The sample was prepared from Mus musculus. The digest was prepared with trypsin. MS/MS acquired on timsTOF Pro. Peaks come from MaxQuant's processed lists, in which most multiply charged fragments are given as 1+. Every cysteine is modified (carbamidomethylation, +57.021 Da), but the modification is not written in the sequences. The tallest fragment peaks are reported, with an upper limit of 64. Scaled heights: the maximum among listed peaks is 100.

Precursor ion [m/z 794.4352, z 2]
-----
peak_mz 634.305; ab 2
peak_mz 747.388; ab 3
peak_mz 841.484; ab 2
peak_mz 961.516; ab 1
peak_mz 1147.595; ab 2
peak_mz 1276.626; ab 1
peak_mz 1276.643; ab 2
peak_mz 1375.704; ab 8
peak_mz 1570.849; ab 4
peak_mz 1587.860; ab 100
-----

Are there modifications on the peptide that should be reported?
Yes, namely hydroxyisobutyrylation on K6.

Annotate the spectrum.
634.305 (y5) | 747.388 (y6 +L) | 961.516 (y7 +K(+86.04)) | 1147.595 (y8 +W) | 1276.643 (y9 +E) | 1375.704 (y10 +V) | 841.484 (b6) | 1587.860 (p)

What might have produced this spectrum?
LVVEWK(+86.04)LEDDKK (prob. 90%)